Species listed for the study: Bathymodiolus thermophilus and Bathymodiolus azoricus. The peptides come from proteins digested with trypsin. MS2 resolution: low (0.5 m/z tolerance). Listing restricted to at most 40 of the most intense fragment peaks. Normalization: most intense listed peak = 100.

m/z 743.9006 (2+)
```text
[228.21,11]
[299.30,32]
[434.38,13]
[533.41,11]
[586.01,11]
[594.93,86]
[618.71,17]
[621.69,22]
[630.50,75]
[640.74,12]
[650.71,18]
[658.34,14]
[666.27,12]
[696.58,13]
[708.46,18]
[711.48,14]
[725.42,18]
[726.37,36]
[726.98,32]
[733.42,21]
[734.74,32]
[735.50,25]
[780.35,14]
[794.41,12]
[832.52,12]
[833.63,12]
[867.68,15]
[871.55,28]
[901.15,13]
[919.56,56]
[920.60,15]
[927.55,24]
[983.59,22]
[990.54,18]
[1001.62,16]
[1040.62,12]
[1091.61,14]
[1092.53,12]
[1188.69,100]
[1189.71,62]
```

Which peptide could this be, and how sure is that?
LNAPTASVDIAMVGK (secure, 99%)

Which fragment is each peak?
434.38: y4 | 733.42: y7 | 832.52: y8 | 919.56: y9 | 990.54: y10 | 1091.61: y11 | 1188.69: y12 | 594.93: y12++ | 630.50: y13++ | 228.21: b2 | 299.30: b3 | 586.01: y12-H2O++ | 734.74: parent-H2O++ | 920.60: y9 isotope | 1092.53: y11 isotope | 1189.71: y12 isotope